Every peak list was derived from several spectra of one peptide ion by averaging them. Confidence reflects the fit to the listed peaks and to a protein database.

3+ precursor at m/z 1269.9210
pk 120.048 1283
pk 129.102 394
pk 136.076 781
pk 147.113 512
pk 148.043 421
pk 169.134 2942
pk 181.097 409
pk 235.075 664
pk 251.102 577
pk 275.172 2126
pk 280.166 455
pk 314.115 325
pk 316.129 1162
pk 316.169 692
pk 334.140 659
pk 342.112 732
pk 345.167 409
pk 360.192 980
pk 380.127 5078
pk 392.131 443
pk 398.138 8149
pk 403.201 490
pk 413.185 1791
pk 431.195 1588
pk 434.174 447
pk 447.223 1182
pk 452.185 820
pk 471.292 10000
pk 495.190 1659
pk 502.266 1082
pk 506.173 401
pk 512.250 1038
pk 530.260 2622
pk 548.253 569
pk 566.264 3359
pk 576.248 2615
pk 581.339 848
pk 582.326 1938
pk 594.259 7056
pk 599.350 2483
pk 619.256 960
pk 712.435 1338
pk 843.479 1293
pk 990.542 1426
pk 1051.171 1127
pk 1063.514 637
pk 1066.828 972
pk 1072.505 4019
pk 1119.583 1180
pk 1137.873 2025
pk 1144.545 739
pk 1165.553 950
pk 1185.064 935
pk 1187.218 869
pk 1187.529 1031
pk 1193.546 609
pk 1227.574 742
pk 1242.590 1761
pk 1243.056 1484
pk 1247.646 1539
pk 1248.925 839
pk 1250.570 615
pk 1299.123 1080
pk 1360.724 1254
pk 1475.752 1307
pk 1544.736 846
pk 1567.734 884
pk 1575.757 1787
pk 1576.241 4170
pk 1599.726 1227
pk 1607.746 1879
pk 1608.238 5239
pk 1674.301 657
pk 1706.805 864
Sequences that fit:
1. YSM(+15.99)PVPM(+15.99)M(+15.99)NIINGGEHADNNVDIQEFMIQPVGAK	high
Calculated monoisotopic mass: 3806.7412 Da | Backbone bonds with an ion: 17 of 33 | Stretches of unproven order: Y1-S2, P6-N12, G13-E15, H16-V21, P30-V31, G32-A33
Assignments:
471.292  y5
398.138  b3
594.259  b5
1608.238  y29(2+) 13C
380.127  b3-H2O
1576.241  y29-CH4SO(2+) 13C
566.264  a5
530.260  b5-CH4SO
576.248  b5-H2O
599.350  y6
275.172  y3
582.326  y6-NH3
1607.746  y29(2+)
1575.757  y29-CH4SO(2+)
495.190  b4
431.195  b4-CH4SO
1247.646  y11
990.542  y9
712.435  y7
1475.752  y13
843.479  y8
1360.724  y12
1119.583  y10
619.256  int. PM(+15.99)M(+15.99)NI
1185.064  y22(2+)
136.076  imm(Y)
235.075  int. SM(+15.99)
334.140  b3-CH4SO
1063.514  y19(2+)
251.102  b2
147.113  y1
392.131  int. PM(+15.99)M(+15.99)
506.173  int. PM(+15.99)M(+15.99)N
129.102  y1-H2O

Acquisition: Sample species: Escherichia coli. The fragmentation method was HCD.